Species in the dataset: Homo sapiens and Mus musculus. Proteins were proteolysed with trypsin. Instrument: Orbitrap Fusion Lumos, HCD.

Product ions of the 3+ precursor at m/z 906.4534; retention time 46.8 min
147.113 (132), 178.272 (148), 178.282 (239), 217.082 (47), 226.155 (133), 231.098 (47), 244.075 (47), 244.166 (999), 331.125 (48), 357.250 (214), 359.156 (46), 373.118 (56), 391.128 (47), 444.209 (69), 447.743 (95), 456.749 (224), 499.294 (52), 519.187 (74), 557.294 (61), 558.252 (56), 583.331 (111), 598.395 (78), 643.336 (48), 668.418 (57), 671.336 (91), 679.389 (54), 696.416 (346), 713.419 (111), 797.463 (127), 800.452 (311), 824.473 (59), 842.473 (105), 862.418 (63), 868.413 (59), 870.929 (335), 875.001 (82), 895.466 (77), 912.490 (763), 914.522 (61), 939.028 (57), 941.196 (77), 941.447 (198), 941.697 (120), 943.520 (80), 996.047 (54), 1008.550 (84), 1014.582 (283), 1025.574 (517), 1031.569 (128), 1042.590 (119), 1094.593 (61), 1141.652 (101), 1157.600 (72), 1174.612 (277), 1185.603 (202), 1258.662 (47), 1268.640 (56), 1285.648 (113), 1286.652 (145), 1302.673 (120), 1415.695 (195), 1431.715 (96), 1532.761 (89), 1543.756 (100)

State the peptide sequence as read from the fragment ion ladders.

For the precursor at m/z 906.4534 in charge state 3+, the neutral mass is 2716.338 Da.

Beginning at water plus a proton (19.018), read the y ions from the C-terminus:
y1 147.113: +128.095 = K
y2 244.166: +97.053 = P
y3 357.250: +113.084 = L/I
y5 598.395: +241.145 = a gap that could be L/I + Q
y6 713.419: +115.024 = D
y7 800.452: +87.033 = S
y9 1014.582: +214.130 = a gap that could be L/I + T
y10 1174.612: +160.030 = C(+57.02)
y11 1302.673: +128.061 = Q
y12 1431.715: +129.042 = E
y13 1532.761: +101.046 = T
Taking the last y ion from MH+ leaves 1184.58 = a stretch of undetermined residues

The b-ion series, read from the N-terminus, with a start of 1.007 (one proton):
b? 583.331: +582.324 = a stretch of undetermined residues
b? 696.416: +113.085 = L/I
b? 797.463: +101.047 = T
b? 912.490: +115.027 = D
b? 1025.574: +113.084 = L/I
b? 1185.603: +160.029 = C(+57.02)
b? 1286.652: +101.049 = T
b? 1415.695: +129.043 = E
b? 1543.756: +128.061 = Q

These steps get as far as <gap 582.324>LTDLC(cam)TEQC(cam)<gap 214.130>SD<gap 241.145>LPK, leaving the gaps open. Any L could be I.

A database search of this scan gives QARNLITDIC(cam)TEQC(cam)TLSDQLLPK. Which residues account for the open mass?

Gap 582.324 -> QARNL (582.324)
Gap 214.130 -> TL (214.132)
Gap 241.145 -> QL (241.143)
Whole peptide: calculated 2716.352 Da, measured 2716.338.

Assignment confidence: probable
Fragment matches: 147.113 is y_1 | 217.082 is int TD | 226.155 is y_2-H2O | 231.098 is int TE | 244.166 is y_2 | 331.125 is int SDQ | 357.250 is y_3 | 359.156 is int TEQ | 373.118 is int C(cam)TE-H2O | 391.128 is int C(cam)TE | 444.209 is int LSDQ | 447.743 is b_8-H2O^2 | 456.749 is b_8^2 | 519.187 is int C(cam)TEQ | 583.331 is b_5 | 598.395 is y_5 | 668.418 is a_6 | 679.389 is b_6-NH3 | 696.416 is b_6 | 713.419 is y_6 | 797.463 is b_7 | 800.452 is y_7 | 895.466 is b_8-NH3 | 912.490 is b_8 | 1008.550 is b_9-NH3 | 1014.582 is y_9 | 1025.574 is b_9 | 1174.612 is y_10 | 1185.603 is b_10 | 1258.662 is a_11 | 1268.640 is b_11-H2O | 1285.648 is y_11-NH3 | 1286.652 is b_11 | 1302.673 is y_11 | 1415.695 is b_12 | 1431.715 is y_12 | 1532.761 is y_13 | 1543.756 is b_13